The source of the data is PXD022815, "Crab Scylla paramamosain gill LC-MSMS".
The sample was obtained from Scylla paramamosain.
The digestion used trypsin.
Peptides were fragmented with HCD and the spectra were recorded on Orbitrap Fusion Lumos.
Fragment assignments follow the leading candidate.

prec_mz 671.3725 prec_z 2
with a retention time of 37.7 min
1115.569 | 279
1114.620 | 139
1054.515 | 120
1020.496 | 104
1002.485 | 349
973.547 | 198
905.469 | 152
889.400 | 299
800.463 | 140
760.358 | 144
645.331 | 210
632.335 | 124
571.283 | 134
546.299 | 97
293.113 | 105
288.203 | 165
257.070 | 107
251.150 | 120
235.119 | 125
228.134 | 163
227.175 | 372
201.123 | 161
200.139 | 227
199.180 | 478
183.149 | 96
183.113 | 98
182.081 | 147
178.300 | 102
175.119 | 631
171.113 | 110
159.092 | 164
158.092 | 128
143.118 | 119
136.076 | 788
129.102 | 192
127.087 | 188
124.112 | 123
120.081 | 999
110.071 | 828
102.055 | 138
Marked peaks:
mz,ion
102.06,immonium E
158.09,y1-NH3
175.12,y1
199.18,a2
227.18,b2
645.33,y5
760.36,y6
889.40,y7
1002.49,y8
1115.57,y9
Leading candidate: LLLLEDNQEVR
ID confidence: near certain, 99%
Modified residues: none | Monoisotopic mass: 1340.7300 Da | Error: +0.3 ppm | Explained intensity: 32% | Neutral mass: 1340.730 Da | Stretches of unproven order: N7-V10